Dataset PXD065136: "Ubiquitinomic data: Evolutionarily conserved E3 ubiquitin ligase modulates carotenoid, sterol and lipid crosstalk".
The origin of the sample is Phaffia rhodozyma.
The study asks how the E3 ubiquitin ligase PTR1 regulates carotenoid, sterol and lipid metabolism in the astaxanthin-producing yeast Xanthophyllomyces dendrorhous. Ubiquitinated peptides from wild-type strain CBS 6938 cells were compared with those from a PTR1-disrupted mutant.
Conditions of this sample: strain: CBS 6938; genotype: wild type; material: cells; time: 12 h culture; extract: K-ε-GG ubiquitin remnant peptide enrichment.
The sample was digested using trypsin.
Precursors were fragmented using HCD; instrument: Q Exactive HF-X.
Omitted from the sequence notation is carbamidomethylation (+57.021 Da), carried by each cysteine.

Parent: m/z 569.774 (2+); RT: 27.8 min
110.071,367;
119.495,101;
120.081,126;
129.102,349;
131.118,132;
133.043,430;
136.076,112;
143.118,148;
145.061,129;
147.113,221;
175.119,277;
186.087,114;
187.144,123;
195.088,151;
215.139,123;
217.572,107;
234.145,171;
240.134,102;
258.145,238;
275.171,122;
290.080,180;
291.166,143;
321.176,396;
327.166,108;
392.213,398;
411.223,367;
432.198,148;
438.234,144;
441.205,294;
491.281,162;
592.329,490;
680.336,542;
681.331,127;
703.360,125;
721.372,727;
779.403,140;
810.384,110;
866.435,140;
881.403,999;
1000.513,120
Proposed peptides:
#1 SGLCETVASSK (confident, 99%)
PTMs: only the fixed ones; Formula: C45H79N13O19S; Calculated monoisotopic mass: 1137.5336 Da; Intensity explained: 59%; Source protein: Uncharacterized protein (A0A0F7SML0); Residues: 314-324; Protein's organism: Phaffia rhodozyma
Peak annotations: 129.102 y1-H2O; 133.043 imm C(cam); 145.061 b2; 147.113 y1; 234.145 y2; 240.134 b3-H2O; 258.145 b3; 290.080 int CE; 321.176 y3; 392.213 y4; 432.198 y8-H2O(2+); 441.205 y8(2+); 491.281 y5; 592.329 y6; 703.360 y7-H2O; 721.372 y7; 881.403 y8